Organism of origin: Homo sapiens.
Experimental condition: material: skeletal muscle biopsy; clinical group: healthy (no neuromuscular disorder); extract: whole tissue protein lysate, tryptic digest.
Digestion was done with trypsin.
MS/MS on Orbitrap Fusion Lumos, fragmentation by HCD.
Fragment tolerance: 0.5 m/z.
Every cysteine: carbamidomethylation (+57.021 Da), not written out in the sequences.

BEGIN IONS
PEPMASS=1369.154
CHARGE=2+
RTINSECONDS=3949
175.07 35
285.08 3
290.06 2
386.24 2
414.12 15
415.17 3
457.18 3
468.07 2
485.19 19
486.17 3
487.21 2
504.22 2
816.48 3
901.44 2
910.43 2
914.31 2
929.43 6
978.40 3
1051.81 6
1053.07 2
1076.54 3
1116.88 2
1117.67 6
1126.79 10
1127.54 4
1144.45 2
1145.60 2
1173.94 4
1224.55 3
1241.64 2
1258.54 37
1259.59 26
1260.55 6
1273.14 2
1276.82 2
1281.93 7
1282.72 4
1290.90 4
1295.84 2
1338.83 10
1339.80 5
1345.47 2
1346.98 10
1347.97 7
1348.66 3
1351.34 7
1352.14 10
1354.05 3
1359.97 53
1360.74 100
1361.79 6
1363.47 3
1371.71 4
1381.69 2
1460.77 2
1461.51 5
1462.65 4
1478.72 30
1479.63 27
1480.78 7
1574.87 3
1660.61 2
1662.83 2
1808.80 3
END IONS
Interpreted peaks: precursor-H2O(2+) = 1359.97; b11-H2O = 1258.54; y1 = 175.07; b13 = 1478.72; b13+i = 1479.63; b4 = 485.19; b3 = 414.12; y19(2+) = 1126.79; b8 = 929.43; y12 = 1461.51; y12+i = 1462.65; b9 = 1076.54; a4 = 457.18; b2 = 285.08; y15 = 1808.80; b7 = 816.48; b21(2+) = 1224.55; b3+i = 415.17; a8 = 901.44; y7 = 910.43; b10-H2O = 1145.60; b4-NH3 = 468.07; y9 = 1144.45; y4 = 504.22; y2 = 290.06; a3 = 386.24; b13-H2O = 1460.77
Suggested sequence: RQEAPPHIFSISDN[+0.9840]AYQFMLTDR - 90%
Modifications: deamidation on N14 | Elemental formula: C121H181N33O38S | Explained intensity: 50% | Measured neutral mass: 2736.293 Da